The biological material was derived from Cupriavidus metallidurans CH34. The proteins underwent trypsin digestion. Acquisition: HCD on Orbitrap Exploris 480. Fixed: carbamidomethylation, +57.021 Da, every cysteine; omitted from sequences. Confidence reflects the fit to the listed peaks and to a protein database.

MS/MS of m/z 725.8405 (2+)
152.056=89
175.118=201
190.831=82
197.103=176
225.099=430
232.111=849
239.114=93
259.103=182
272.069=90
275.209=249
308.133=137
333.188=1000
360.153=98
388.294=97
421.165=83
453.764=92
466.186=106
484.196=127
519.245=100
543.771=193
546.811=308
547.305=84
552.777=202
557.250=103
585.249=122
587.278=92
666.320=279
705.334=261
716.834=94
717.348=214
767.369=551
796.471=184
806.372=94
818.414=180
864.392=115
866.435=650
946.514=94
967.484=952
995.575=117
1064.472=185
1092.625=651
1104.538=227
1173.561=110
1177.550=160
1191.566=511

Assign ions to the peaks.
175.12 y(1) +R | 333.19 y(3) +GT | 519.25 y(5) +AD | 666.32 y(6) +F | 767.37 y(7) +T | 866.44 y(8) +V | 967.48 y(9) +T | 1104.54 y(10) +H | 552.78 y(10)^2 | 1191.57 y(11) +S | 484.20 b(4) | 585.25 b(5) +T | 543.77 y(10)-H2O^2 | 1173.56 y(11)-H2O | 587.28 y(11)-H2O^2 | 466.19 b(4)-H2O | 232.11 a(2) | 557.25 a(5) | 716.83 p-H2O^2 | 197.10 SH-CO internal | 225.10 SH internal | 239.11 HT internal

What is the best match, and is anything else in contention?
1) CVSHTVTFADGTR, 0.99

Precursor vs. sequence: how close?
Theory gives m/z 725.8408; the error is then -0.4 ppm.

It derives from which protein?
Pyrimidine/purine nucleoside phosphorylase (ppnP, Q1LJA2), residues 21 to 33.

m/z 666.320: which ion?
The ion observed at m/z 666.320 is y(6). It represents the last 6 residues (FADGTR), charge 1+.

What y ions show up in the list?
y1, y3, y5, y6, y7, y8, y9, y10 and y11.